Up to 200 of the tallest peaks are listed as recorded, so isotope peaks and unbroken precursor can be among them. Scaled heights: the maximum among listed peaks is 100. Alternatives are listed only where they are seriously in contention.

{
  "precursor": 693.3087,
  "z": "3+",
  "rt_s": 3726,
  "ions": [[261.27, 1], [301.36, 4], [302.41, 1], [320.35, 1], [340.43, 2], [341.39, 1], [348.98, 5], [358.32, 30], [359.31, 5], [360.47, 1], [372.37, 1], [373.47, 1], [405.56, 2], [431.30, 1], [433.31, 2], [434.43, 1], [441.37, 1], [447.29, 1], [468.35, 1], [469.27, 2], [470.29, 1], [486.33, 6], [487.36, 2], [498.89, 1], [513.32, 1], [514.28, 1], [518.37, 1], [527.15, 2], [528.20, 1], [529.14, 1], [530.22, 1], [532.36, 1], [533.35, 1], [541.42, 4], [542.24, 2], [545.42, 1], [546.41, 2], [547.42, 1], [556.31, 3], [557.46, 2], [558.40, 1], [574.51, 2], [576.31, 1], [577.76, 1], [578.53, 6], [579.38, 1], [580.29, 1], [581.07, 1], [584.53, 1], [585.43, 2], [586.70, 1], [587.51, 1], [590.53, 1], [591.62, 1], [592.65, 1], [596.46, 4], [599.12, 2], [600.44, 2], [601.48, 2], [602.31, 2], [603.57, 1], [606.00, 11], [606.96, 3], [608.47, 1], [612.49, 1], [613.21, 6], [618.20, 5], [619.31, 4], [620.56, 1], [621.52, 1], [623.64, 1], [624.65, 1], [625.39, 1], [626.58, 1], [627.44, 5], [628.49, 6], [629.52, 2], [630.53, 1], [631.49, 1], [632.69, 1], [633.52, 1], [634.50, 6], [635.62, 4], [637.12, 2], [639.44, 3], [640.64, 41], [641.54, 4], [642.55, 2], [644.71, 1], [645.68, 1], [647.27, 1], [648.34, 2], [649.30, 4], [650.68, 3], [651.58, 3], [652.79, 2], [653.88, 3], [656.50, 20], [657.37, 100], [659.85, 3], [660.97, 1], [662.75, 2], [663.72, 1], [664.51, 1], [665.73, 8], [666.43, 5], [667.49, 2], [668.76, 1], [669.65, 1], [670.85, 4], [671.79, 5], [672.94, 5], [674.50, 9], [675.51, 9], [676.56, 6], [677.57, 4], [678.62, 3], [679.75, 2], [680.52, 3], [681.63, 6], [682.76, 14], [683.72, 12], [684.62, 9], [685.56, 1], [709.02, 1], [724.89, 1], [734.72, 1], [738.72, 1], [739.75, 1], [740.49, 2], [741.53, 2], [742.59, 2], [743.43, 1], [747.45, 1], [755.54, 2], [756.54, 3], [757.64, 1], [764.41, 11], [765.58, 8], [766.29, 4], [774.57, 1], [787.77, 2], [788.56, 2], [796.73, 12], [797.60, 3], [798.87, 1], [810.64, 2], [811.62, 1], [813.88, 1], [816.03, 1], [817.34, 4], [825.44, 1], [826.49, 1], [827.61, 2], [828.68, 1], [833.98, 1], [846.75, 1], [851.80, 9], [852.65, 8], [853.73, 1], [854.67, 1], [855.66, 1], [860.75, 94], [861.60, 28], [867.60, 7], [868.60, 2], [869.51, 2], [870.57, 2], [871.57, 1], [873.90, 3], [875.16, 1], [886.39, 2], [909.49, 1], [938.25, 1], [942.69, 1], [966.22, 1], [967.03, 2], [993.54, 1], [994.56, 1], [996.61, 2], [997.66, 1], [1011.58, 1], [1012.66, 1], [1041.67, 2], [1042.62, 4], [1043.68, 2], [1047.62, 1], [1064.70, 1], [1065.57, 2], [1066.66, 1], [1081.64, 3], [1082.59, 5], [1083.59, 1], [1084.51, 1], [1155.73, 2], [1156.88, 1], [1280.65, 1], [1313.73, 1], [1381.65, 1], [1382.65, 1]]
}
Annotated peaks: 358.32 = y(4), 486.33 = y(5), 867.60 = y(9), 996.61 = y(10), 657.37 = y(13)^2, 1082.59 = b(9), 796.73 = b(14)^2, 860.75 = b(15)^2, 682.76 = b(12)-H2O^2, 851.80 = b(15)-H2O^2, 359.31 = y(4) 13C, 487.36 = y(5) 13C, 868.60 = y(9) 13C, 997.66 = y(10) 13C, 1083.59 = b(9) 13C
Potential peptides: {"R[Deamidated]C[Carbamidomethyl]ESC[Carbamidomethyl]APGYEGNPIQPGGK": "very low"}

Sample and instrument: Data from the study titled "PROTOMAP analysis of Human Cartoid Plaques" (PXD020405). organism=Homo sapiens. 100 µg protein extract separated on 10% SDS-PAGE; each lane cut into 22 bands, in-gel trypsin digestion; label-free LC-MS/MS on LTQ or LTQ Orbitrap Velos. Recorded for this sample: material: carotid atherosclerotic plaque tissue; clinical group: carotid atherosclerosis; method: SDS-PAGE in-gel tryptic digest, label-free LC-MS/MS; fraction: gel band 1. Protease for the digest: trypsin. Fragmentation: CID. MS2 resolution: low (0.5 m/z tolerance).